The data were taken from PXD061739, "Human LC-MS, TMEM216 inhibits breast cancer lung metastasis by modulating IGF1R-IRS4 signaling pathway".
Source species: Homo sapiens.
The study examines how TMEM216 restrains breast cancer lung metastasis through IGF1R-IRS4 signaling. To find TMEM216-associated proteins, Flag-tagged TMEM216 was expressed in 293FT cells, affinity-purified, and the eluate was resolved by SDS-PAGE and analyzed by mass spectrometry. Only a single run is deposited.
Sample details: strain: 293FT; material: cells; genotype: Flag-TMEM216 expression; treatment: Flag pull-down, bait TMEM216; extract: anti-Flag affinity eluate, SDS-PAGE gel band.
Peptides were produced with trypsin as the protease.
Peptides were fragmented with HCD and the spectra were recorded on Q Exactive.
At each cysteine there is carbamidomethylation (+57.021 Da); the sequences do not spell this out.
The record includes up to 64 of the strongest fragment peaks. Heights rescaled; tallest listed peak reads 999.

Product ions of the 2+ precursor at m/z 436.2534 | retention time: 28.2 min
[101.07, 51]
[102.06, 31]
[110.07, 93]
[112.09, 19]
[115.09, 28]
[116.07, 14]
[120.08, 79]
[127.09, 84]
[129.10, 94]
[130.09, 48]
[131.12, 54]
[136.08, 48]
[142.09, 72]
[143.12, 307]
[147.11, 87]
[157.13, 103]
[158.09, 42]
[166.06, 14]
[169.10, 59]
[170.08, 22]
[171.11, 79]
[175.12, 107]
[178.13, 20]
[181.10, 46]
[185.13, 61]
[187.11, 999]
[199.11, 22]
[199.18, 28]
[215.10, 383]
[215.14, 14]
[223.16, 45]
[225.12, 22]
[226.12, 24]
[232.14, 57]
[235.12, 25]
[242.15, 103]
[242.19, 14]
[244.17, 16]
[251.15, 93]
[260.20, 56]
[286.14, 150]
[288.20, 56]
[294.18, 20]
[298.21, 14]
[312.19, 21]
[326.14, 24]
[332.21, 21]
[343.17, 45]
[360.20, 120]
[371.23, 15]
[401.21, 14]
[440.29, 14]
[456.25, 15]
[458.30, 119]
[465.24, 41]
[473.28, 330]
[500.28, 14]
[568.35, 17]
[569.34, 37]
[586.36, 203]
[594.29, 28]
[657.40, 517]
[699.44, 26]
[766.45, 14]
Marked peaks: 187.11: a2 | 657.40: y6 | 215.10: b2 | 473.28: y4 | 143.12: int(VA-CO) | 586.36: y5 | 286.14: b3 | 360.20: y3 | 175.12: y1 | 157.13: int(AL-CO) | 242.15: int(LQ) | 171.11: int(VA) | 185.13: int(AL) | 232.14: y2 | 101.07: immonium Q | 343.17: y3-NH3 | 158.09: y1-NH3 | 569.34: y5-NH3 | 112.09: immonium R-NH3 | 456.25: y4-NH3 | 298.21: int(ALL)
Likeliest peptide: DVALLQGR
Conf.: 0.99
Other contenders: nothing close
Mods: none
Molecular formula: C37H66N12O12
Calculated monoisotopic mass: 870.4923 Da
Precursor error: -0.1 ppm
Matched intensity: 69%
Cleavages seen: 6 of 7
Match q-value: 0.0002
Species: Homo sapiens
Stretches of unproven order: D1-V2